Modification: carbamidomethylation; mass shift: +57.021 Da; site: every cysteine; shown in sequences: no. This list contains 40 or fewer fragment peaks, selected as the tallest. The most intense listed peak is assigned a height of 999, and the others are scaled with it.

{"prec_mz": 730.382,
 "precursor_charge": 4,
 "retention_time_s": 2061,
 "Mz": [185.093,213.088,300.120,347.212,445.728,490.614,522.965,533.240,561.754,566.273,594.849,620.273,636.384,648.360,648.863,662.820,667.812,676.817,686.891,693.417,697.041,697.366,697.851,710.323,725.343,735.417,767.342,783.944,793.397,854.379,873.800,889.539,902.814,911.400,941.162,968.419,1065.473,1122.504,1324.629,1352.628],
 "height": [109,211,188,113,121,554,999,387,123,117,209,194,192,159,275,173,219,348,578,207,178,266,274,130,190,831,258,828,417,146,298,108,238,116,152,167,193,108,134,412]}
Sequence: PDSPYSRPHDSLPPPSPTTPVPAPRPR, 90%
Monoisotopic mass: 2917.4835 Da
Protein: Docking protein 2 (DOK2, O60496)
Residues: 267-293
Species: Homo sapiens
Observed mass: 2917.499 Da
Stretches of unproven order: P4-S11, P15-S16, P17-T19, P20-V21, P22-R27
Peak identities:
a2: 185.093
b2: 213.088
b3: 300.120
y6++: 347.212
y14+++: 490.614
y15+++: 522.965
y11++: 594.849
b11++: 620.273
b12-H2O++: 667.812
b12++: 676.817
y13++: 686.891
y6: 693.417
b13++: 725.343
y14++: 735.417
y15++: 783.944
y24+++: 873.800
y8: 889.539
y25+++: 902.814
y26+++: 941.162
a12: 1324.629
b12: 1352.628

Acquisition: In terms of species, the sample is from Homo sapiens. Protease used: trypsin. Fragmentation | HCD.